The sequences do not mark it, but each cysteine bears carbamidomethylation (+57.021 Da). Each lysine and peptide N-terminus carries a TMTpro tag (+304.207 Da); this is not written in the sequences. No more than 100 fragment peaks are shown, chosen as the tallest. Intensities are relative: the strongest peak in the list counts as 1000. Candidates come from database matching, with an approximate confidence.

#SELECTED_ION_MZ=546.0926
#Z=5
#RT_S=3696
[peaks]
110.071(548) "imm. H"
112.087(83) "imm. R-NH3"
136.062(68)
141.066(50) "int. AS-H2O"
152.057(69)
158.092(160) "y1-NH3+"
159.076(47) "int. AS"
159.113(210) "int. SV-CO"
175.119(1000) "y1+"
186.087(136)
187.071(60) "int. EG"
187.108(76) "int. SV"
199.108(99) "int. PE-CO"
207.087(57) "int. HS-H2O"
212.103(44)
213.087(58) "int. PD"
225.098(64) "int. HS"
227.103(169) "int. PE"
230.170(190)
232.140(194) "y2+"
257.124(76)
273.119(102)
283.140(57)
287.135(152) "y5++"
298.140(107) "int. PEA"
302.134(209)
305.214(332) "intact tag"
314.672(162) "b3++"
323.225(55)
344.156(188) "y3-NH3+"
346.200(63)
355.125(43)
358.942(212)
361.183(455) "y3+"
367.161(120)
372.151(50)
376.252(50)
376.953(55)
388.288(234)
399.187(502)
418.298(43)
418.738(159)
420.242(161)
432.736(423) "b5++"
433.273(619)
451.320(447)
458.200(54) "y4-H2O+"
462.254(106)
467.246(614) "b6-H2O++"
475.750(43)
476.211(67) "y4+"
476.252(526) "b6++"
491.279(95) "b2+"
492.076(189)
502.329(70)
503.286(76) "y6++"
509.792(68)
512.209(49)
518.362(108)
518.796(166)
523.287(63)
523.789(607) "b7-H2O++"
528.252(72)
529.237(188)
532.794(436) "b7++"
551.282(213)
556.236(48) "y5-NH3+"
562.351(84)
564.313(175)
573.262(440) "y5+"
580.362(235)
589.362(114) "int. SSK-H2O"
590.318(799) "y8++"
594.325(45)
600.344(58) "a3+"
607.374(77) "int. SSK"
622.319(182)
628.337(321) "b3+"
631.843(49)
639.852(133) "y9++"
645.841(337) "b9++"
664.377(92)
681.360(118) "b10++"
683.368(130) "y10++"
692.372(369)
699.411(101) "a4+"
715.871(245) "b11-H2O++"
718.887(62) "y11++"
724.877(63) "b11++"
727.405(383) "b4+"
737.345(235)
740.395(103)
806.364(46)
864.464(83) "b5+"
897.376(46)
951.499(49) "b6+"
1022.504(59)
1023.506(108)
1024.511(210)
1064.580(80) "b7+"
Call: GEHVHSLPEASVSSKPDEGR (firm)
PTMs: only the fixed ones; Calculated monoisotopic mass: 2725.4281 Da; Backbone bonds with an ion: 16 of 19; Protein match: OTU domain-containing protein 4 (OTUD4, Q01804); Position in protein: 917-936; Protein's organism: Homo sapiens; Neutral mass: 2725.427 Da; Residues whose order the peaks leave open: G1-E2, P8-E9

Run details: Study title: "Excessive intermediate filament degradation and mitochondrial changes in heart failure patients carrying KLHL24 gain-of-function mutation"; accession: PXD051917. Organism of origin: Homo sapiens. Digest: trypsin. Instrument: Orbitrap Exploris 480; fragmentation: HCD.